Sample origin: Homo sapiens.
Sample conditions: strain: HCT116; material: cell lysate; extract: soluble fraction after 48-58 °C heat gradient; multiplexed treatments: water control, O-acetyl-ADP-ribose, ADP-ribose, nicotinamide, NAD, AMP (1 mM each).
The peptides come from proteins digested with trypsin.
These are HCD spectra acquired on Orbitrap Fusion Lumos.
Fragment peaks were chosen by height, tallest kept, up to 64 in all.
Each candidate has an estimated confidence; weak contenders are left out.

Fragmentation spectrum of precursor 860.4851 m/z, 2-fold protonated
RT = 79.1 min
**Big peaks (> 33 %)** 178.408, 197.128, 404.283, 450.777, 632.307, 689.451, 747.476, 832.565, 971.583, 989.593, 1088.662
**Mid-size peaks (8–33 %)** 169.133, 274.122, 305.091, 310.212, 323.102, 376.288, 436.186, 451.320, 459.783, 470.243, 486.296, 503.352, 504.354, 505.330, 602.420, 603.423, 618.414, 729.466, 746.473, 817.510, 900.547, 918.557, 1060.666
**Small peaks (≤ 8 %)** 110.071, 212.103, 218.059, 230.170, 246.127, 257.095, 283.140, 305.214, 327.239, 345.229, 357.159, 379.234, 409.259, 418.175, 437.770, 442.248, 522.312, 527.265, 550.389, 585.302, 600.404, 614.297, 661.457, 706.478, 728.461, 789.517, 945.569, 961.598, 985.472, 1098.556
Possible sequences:
1. [TMTpro]-VTLAQTAVPVLC[Carbamidomethyl]GS (confidence 0.99)
Modifications: a TMTpro tag on the N-terminus and carbamidomethylation on C12; Theoretical neutral mass: 1718.9561 Da; Matched intensity: 56%; Bond coverage: 10 of 13; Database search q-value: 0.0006; From protein: Ribosome-releasing factor 2, mitochondrial (GFM2, Q969S9); Protein positions: 318-331; Protein's organism: Homo sapiens; Peptide ends: one end was not made by the enzyme; Residues the ladder does not order: P9-V10, C12-S14
Annotation: int. VP-CO = 169.133 | int. VP = 197.128 | int. C[Carbamidomethyl]G = 218.059 | int. LC[Carbamidomethyl]-CO = 246.127 | int. LC[Carbamidomethyl] = 274.122 | y3-H2O = 305.091 | whole tag = 305.214 | int. PVL = 310.212 | y3 = 323.102 | a1 = 376.288 | b1 = 404.283 | y4-H2O = 418.175 | y4 = 436.186 | int. PVLC[Carbamidomethyl] = 470.243 | b2 = 505.330 | int. PVLC[Carbamidomethyl]G = 527.265 | b3-H2O = 600.404 | y6-H2O = 614.297 | b3 = 618.414 | y6 = 632.307 | a4 = 661.457 | b4 = 689.451 | a5 = 789.517 | b5 = 817.510 | b6-H2O = 900.547 | b6 = 918.557 | a7 = 961.598 | b7-H2O = 971.583 | b7 = 989.593 | a8 = 1060.666 | b8 = 1088.662